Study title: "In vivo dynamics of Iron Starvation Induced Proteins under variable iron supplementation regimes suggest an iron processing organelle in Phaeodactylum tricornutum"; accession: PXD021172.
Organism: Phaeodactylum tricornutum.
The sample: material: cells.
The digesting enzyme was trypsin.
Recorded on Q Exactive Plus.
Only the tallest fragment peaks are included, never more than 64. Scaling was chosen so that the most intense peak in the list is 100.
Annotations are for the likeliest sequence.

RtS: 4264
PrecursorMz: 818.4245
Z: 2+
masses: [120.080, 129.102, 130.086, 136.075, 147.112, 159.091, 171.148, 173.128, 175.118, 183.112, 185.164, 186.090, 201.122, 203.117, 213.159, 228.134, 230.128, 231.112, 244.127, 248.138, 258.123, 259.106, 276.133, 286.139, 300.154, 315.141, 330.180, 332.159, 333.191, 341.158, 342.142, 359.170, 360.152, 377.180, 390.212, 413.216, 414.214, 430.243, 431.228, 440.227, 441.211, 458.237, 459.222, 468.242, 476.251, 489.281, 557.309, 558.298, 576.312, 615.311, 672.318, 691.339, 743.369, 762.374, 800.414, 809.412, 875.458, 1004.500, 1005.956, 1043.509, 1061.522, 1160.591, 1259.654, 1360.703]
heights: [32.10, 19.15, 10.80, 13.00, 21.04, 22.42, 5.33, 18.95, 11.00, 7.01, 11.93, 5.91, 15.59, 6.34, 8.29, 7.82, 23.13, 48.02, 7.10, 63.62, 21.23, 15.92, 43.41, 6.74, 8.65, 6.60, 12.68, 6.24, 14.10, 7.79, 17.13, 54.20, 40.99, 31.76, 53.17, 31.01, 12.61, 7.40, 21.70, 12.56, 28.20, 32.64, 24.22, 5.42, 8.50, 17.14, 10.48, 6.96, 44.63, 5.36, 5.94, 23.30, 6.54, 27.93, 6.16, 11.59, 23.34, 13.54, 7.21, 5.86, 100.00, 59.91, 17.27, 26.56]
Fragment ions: y1 +K (147.11), y2 +W (333.19), y3 +G (390.21), y4 +V (489.28), y5 +S (576.31), y6 +D (691.34), y7 +A (762.37), y8 +L (875.46), y9 +E (1004.50), y10 +G (1061.52), y11 +V (1160.59), y12 +V (1259.65), y13 +T (1360.70), b2 +QF (276.13), b3 +T (377.18), b4 +V (476.25), y1-18 (129.10), y1-17 (130.09), b2-18 (258.12), b2-17 (259.11), b3-18 (359.17), b3-17 (360.15), b4-18 (458.24), b4-17 (459.22), b5-18 (557.31), b6-17 (615.31), b7-18 (743.37), b10-17 (1043.51), a2 (248.14), precursor-18^2+ (809.41), internal-TV-28 (173.13), internal-TV-18 (183.11), internal-TV (201.12), internal-SVG (244.13), internal-VGE (286.14), internal-GEL (300.15), Imm-F (120.08), Imm-W (159.09)
Candidates:
  QFTVVGELADSVGWK | 99%
Modifications: none; Monoisotopic mass: 1634.8304 Da; Precursor error: +2.5 ppm; Protein: Uncharacterized protein (PHATRDRAFT_25375, B7FSS8); Taxon: Phaeodactylum tricornutum; Precursor neutral mass: 1634.834 Da; Residues whose order the peaks leave open: Q1-F2